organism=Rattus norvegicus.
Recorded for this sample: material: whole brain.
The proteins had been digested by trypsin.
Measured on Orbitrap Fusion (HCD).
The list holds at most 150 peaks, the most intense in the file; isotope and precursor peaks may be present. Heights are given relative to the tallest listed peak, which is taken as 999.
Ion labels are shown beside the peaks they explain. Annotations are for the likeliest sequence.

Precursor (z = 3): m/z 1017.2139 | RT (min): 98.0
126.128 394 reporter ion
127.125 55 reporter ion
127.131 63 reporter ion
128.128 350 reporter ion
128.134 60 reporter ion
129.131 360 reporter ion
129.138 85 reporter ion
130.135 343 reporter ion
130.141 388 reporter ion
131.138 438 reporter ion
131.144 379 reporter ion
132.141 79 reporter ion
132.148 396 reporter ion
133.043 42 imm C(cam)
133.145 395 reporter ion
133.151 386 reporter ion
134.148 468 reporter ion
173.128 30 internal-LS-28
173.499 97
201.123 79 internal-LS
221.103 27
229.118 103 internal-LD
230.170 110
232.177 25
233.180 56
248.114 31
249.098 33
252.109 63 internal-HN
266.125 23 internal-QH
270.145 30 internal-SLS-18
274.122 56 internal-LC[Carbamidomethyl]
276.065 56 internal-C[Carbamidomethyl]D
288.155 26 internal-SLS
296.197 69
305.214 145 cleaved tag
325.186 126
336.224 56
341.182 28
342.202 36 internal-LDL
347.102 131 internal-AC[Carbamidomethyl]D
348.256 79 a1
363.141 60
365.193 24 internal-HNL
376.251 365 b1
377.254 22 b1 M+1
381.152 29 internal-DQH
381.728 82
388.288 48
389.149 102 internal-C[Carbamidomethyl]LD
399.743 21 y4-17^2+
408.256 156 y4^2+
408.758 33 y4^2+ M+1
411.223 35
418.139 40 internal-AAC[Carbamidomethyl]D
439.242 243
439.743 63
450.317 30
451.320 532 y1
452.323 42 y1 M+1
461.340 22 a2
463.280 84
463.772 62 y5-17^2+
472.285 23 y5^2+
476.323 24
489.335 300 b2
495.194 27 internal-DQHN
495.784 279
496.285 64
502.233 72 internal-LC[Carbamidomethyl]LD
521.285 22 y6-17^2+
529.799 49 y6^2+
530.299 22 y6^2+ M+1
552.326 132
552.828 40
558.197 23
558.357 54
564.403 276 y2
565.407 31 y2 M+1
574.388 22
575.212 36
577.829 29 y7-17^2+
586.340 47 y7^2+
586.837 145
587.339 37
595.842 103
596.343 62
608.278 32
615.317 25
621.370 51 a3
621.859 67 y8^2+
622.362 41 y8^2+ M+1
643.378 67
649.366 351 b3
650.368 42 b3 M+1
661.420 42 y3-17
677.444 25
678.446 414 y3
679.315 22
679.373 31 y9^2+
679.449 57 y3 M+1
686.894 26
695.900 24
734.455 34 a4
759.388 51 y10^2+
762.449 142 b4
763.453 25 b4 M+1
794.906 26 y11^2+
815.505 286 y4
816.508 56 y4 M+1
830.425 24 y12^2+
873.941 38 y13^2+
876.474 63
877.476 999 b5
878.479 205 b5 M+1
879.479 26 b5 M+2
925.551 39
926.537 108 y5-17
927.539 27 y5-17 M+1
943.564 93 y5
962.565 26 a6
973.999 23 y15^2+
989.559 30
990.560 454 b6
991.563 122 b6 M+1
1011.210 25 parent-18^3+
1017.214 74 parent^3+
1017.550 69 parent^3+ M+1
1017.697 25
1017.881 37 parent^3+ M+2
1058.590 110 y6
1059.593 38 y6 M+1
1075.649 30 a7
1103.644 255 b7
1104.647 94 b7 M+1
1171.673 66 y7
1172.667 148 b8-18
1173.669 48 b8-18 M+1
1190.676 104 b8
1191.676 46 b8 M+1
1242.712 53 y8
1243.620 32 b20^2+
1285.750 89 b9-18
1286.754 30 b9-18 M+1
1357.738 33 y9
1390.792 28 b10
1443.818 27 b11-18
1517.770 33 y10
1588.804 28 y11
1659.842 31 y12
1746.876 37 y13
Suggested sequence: [TMTpro]-ALC[Carbamidomethyl]LDLLSLSAAC[Carbamidomethyl]DALDQHNLK[TMTpro]
ID confidence: near certain
Mods: a TMTpro tag on the N-terminus, carbamidomethylation on C3, carbamidomethylation on C13 and a TMTpro tag on K22 | Monoisotopic mass: 3048.6233 Da | Precursor mass error: -1.1 ppm | Explained intensity: 83% | Bonds covered: 21 of 21 | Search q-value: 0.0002 | Observed mass: 3048.620 Da